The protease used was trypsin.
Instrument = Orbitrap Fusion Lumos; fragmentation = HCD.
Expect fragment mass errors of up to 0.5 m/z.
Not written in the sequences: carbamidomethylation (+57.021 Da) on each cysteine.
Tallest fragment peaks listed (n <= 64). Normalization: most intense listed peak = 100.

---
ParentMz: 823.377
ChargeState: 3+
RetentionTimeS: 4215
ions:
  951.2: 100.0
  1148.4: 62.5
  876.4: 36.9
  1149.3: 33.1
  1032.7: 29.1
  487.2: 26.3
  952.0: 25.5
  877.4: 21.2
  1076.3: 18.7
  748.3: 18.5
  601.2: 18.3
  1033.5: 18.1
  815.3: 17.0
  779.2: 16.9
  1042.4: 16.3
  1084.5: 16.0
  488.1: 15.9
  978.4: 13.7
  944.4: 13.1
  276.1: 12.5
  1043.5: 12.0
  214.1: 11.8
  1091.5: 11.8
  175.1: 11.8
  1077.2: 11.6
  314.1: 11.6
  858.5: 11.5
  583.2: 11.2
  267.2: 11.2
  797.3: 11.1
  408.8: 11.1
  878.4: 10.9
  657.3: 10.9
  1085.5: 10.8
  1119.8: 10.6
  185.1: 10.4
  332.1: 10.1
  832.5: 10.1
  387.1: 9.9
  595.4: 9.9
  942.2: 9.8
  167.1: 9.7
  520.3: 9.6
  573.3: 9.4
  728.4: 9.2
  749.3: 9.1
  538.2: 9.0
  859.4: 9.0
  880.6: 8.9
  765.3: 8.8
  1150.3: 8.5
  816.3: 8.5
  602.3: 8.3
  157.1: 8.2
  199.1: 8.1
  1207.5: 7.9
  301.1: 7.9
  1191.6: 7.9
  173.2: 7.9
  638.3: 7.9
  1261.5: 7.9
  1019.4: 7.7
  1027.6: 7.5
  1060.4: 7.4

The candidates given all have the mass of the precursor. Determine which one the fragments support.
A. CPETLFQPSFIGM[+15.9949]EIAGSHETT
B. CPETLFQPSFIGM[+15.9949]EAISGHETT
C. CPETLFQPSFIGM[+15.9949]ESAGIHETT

Option C, CPETLFQPSFIGM[+15.9949]ESAGIHETT. Looking at matched b and y ions, we get 14 for A, 14 for B and 17 for C.

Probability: 99%
Interpreted peaks: y4 487.2, y6 +GI 657.3, y7 +A 728.4, y8 +S 815.3, y9 +E 944.4, y10 +M[+15.9949] 1091.5, y11 +G 1148.4, y12 +I 1261.5, b3 +CPE 387.1, b5 +TL 601.2, b7 +FQ 876.4, b9 +PS 1060.4, b10 +F 1207.5, y3-H2O 332.1, b5-H2O 583.2, b9-H2O 1042.4, b6 or y14^2+ 748.3, y8-H2O or y15^2+ 797.3, b5 13C 602.3, y8 13C 816.3, b7 13C 877.4, b9-H2O 13C 1043.5, y11 13C 1149.3